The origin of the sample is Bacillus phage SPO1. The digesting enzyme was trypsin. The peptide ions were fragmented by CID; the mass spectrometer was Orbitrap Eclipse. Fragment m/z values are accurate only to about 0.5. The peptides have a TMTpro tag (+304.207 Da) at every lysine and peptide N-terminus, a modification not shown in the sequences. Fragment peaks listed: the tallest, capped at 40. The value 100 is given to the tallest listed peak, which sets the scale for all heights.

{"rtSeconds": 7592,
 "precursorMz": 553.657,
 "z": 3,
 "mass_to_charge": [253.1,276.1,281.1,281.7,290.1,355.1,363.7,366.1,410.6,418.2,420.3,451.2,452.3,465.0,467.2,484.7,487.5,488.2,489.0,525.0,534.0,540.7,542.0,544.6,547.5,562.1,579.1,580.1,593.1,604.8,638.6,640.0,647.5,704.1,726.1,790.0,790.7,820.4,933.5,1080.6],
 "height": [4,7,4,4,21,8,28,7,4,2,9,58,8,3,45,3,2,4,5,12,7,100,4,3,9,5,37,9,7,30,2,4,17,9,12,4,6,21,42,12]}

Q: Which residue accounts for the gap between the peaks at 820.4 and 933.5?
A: Difference 113.1, in line with leucine or isoleucine (L/I) (residue mass 113.1).

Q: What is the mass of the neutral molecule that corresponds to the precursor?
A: A neutral mass of 1657.949 Da follows from (m/z − 1.00728) × 3.

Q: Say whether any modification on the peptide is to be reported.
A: No.

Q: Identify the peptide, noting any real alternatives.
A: IESGELFQK (99%)

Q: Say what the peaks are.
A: b7^2+ (540.7), y1 (451.2), b6^2+ (467.2), b6 (933.5), y2 (579.1), b8^2+ (604.8), y3^2+ (363.7), b5 (820.4), y2^2+ (290.1), b7 (1080.6), y2 M+1 (580.1), y4^2+ (420.3), y1 M+1 (452.3), y5^2+ (484.7), b1 (418.2)

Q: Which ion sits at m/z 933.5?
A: Ion b6 is the peak at m/z 933.5: the first 6 residues (IESGEL), charge 1+.

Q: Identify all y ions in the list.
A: y1, y2, y3, y4 and y5.